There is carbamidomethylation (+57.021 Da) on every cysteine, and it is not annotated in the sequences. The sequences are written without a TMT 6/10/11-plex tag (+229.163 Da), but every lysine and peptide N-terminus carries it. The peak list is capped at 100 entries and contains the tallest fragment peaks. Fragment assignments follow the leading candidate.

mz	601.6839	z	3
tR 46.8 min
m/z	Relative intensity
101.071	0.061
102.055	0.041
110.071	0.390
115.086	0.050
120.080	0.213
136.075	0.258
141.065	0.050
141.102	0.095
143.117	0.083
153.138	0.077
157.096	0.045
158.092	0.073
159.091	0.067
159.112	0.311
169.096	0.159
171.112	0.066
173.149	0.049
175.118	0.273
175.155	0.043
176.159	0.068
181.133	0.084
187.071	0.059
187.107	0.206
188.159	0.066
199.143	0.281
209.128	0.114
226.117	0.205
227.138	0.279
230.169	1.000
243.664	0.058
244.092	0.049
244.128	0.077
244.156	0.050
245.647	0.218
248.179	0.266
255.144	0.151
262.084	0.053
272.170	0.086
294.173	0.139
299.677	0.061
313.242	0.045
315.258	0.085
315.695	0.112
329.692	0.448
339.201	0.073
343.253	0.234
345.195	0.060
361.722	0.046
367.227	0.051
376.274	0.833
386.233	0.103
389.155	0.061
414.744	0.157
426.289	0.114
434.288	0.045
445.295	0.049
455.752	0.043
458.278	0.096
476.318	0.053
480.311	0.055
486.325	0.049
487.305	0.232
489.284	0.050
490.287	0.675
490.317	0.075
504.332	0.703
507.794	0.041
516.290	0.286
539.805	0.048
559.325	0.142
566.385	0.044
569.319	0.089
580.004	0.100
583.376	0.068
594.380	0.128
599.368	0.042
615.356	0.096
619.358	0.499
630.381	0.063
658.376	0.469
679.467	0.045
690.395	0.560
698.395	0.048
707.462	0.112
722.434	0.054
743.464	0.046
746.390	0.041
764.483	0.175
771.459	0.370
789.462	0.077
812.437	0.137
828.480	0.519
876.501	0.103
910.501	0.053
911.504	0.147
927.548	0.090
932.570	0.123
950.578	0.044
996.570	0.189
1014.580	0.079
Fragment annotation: 376.274 -> y1, 504.332 -> y2, 619.358 -> y3, 690.395 -> y4, 789.462 -> y5, 876.501 -> y6, 343.253 -> b1, 490.287 -> b2, 658.376 -> b4, 771.459 -> b5, 828.480 -> b6, 927.548 -> b7, 1014.580 -> b8, 487.305 -> y2-17, 244.156 -> y2-17^2, 386.233 -> y5-18^2, 507.794 -> y8-18^2, 426.289 -> b2-64, 594.380 -> b4-64, 707.462 -> b5-64, 764.483 -> b6-64, 950.578 -> b8-64, 996.570 -> b8-18, 315.258 -> a1, 630.381 -> a4, 743.464 -> a5, 226.117 -> int GVS-18, 244.128 -> int GVS, 339.201 -> int PALG, 101.071 -> Q immonium, 230.169 -> tag ion
Assignment: LM[Oxidation]PALGVSVADQK
Certainty: near certain
Alternatives: -
Elemental formula: C74[13C]8H141N17[15N]2O23S
Calculated monoisotopic mass: 1802.0378 Da
Precursor mass error: -4.4 ppm
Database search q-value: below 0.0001
Order not shown by the fragments: P3-A4

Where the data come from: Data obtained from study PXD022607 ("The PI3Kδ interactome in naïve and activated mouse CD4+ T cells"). Species: Mus musculus. Peptides were produced with trypsin as the protease. How were the spectra acquired? On Q Exactive Plus, using HCD.